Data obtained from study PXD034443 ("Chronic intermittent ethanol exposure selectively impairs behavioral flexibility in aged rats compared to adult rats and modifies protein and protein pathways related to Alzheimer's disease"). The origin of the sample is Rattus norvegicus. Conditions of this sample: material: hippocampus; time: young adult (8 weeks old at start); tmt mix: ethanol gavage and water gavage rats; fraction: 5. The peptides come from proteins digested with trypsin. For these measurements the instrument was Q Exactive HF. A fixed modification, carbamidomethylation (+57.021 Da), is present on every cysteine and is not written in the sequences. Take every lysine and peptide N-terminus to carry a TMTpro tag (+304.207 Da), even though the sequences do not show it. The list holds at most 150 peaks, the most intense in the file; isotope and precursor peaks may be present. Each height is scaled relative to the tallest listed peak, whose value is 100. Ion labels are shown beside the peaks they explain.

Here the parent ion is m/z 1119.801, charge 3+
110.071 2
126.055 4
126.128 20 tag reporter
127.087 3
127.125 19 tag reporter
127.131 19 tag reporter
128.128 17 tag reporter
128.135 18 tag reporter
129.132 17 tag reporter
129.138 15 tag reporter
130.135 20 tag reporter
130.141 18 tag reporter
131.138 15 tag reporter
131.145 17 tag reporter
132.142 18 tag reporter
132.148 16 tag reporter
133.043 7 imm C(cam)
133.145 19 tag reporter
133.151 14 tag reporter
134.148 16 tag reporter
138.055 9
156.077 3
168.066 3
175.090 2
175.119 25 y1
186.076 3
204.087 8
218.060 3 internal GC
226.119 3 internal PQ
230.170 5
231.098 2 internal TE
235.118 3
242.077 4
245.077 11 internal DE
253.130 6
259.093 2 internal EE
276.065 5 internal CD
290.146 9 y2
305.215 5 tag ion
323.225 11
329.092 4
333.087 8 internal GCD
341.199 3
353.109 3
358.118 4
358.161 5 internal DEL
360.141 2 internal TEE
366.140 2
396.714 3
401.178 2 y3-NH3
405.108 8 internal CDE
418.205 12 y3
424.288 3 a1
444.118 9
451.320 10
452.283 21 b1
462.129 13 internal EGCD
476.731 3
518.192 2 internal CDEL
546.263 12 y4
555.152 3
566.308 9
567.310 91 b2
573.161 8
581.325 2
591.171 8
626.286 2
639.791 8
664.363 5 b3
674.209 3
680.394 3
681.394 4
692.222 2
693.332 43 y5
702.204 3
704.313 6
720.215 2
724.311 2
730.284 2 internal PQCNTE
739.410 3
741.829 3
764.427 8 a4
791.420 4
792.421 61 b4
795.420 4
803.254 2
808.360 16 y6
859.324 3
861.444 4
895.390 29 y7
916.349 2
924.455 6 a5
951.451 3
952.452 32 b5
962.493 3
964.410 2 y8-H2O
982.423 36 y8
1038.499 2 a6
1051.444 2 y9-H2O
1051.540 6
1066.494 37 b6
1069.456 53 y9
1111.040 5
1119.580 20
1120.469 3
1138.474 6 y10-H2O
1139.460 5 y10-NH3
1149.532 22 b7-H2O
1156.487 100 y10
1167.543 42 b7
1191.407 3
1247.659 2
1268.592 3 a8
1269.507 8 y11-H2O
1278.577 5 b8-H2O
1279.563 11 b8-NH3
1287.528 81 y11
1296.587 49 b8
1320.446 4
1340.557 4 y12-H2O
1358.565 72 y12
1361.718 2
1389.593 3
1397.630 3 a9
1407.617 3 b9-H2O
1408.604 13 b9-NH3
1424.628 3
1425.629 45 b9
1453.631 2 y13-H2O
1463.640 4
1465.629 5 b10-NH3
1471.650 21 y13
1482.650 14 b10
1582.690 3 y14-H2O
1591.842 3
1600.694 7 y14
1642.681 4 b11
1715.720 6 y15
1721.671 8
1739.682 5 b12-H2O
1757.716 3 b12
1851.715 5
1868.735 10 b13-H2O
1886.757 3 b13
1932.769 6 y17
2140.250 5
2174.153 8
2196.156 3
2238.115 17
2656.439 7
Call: FDPQCNTEEGCDELAMSSSSDFQQDR
Confidence: almost certain
PTMs: only the fixed ones
Elemental formula: C129[13C]7H206N36[15N]2O55S3
Cleavages seen: 25 of 25
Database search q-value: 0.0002
Protein match: Zinc finger ZZ-type and EF-hand domain containing 1 (Zzef1, D3ZG78)
Position in protein: 2734-2759
Species: Rattus norvegicus